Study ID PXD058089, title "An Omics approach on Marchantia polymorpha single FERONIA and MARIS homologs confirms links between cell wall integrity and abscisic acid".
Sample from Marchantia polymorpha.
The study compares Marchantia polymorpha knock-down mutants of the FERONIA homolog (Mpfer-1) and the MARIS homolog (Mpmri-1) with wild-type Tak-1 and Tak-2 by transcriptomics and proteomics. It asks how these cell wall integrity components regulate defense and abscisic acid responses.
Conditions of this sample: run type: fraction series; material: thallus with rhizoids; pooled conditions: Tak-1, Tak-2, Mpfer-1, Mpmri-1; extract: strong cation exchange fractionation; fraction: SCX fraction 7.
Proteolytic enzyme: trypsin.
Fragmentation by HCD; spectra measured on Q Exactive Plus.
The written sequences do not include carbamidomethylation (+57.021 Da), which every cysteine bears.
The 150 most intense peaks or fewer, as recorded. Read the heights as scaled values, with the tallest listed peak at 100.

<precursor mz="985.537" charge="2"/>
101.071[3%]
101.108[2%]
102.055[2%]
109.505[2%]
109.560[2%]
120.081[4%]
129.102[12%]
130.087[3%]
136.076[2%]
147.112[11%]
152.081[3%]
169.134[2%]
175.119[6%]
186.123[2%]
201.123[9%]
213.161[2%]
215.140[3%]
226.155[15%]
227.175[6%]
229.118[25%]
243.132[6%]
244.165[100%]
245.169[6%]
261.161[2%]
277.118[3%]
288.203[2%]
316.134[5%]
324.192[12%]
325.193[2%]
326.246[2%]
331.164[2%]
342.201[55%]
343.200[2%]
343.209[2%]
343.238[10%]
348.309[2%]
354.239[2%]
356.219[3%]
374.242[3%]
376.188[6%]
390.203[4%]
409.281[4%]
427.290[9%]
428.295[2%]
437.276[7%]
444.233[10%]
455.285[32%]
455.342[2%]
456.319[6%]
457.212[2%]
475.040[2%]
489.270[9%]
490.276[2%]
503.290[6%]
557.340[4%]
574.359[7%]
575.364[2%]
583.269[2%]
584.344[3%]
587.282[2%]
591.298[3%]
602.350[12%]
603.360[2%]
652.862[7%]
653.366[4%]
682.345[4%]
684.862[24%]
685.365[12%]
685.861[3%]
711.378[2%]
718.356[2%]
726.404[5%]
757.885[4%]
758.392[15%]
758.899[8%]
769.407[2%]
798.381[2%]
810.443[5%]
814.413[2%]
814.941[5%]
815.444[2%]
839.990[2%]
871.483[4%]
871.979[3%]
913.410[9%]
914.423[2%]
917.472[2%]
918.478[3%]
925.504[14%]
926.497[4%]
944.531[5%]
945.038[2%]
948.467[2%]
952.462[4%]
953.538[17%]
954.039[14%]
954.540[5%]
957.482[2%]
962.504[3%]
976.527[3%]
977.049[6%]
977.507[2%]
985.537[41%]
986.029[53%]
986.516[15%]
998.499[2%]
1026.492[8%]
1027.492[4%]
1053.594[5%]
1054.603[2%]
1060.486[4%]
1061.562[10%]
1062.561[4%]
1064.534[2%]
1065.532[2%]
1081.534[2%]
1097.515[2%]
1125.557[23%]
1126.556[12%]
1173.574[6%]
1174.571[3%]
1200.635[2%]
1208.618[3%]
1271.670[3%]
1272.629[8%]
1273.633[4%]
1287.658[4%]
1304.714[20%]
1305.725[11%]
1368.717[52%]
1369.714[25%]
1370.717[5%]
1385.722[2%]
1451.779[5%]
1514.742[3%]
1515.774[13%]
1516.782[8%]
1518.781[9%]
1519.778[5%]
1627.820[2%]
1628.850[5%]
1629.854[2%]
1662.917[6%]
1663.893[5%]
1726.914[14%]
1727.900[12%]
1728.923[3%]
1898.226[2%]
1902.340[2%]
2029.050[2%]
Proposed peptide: EVLLFPAM(+15.99)KPQEDIVPK
Posterior probability: 99%
Also possible: none close
Mods: oxidation on M8
Calculated monoisotopic mass: 1969.0594 Da
Matched intensity: 66%
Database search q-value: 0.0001
From protein: Lysine--tRNA ligase (AXG93_1862s1350, A0A176W7Y4)
Protein's organism: Marchantia polymorpha
Measured neutral mass: 1969.059 Da
Order taken from the database: E1-V2, P10-D13
Interpreted peaks:
- 244.165: y2
- 342.201: b3
- 1368.717: y12
- 985.537: prec^2+
- 455.285: b4
- 1369.714: y12 13C
- 229.118: b2
- 684.862: y12^2+
- 1304.714: y12-CH4SO
- 953.538: prec-CH4SO^2+
- 758.392: y13^2+
- 226.155: y2-H2O
- 925.504: y8
- 1726.914: b15
- 954.039: prec-CH4SO^2+ 13C
- 1515.774: y13
- 129.102: y1-H2O
- 602.350: b5
- 324.192: b3-H2O
- 685.365: y12^2+ 13C
- 147.112: y1
- 1305.725: y12-CH4SO 13C
- 343.238: y3
- 427.290: a4
- 201.123: a2
- 1516.782: y13 13C
- 758.899: y13^2+ 13C
- 652.862: y12-CH4SO^2+
- 437.276: b4-H2O
- 574.359: a5
- 227.175: internal LL
- 1662.917: b15-CH4SO
- 245.169: y2 13C
- 456.319: y4
- 814.941: y14^2+
- 810.443: y7-H2O
- 1053.594: y9
- 1628.850: y14
- 316.134: internal PAM(+15.99)
- 1451.779: y13-CH4SO
- 954.540: prec-CH4SO^2+ 13C2
- 1370.717: y12 13C2
- 120.081: immonium F
- 871.483: y15^2+
- 757.885: b13^2+
- 653.366: y12-CH4SO^2+ 13C
- 584.344: b5-H2O
- 871.979: y15^2+ 13C
- 130.087: y1-NH3
- 976.527: prec-H2O^2+
- 1514.742: b13
- 374.242: internal LLF
- 101.071: immonium Q
- 685.861: y12^2+ 13C2
- 1271.670: y11
- 326.246: internal VLL
- 917.472: b8
- 1627.820: b14
- 101.108: immonium K
- 814.413: b14^2+
- 1629.854: y14 13C
- 1200.635: y10
- 583.269: internal PQEDI
- 1054.603: y9 13C
- 815.444: y14^2+ 13C
- 575.364: a5 13C
- 325.193: b3-H2O 13C
- 102.055: a1
- 261.161: internal LF
- 213.161: internal VL
- 428.295: a4 13C